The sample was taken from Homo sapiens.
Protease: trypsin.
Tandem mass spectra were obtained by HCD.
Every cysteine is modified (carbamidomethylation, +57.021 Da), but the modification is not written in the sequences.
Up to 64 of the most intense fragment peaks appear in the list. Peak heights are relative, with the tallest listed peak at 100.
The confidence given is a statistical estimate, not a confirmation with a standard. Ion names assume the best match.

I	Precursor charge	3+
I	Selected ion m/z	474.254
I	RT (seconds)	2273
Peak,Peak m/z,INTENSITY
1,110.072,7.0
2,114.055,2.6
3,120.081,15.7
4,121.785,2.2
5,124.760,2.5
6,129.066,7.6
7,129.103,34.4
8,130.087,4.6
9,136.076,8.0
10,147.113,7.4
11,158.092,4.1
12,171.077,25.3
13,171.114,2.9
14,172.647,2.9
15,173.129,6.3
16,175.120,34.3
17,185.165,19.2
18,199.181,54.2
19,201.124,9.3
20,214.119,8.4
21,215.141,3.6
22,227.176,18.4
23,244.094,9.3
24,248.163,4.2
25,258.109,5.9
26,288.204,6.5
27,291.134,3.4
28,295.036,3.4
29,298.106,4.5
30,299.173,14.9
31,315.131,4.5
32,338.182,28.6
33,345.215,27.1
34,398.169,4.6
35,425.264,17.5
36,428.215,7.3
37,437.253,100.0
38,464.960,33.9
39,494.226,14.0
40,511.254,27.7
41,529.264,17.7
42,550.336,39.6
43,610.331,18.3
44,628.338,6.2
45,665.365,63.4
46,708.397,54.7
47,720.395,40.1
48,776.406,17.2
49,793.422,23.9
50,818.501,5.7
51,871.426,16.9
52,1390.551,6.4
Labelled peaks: 175.120 is y1, 338.182 is y2, 437.253 is y3, 550.336 is y4, 665.365 is y5, 793.422 is y6, 171.114 is b2, 299.173 is b3, 428.215 is b4, 529.264 is b5, 628.338 is b6, 871.426 is b8, 158.092 is y1-NH3, 776.406 is y6-NH3, 511.254 is b5-H2O, 610.331 is b6-H2O, 173.129 is internal-TV-CO, 201.124 is internal-TV, 244.094 is internal-QD, 258.109 is internal-QE, 315.131 is internal-GQE, 136.076 is Imm-Y
Sequence: IGQETVQDIVYR
Estimated probability: 99%
Could also be: none
Elemental formula: C62H101N17O21
Theoretical neutral mass: 1419.7358 Da
Explained intensity: 51%
Bond coverage: 10 of 11
Taxon: Homo sapiens
Precursor neutral mass: 1419.740 Da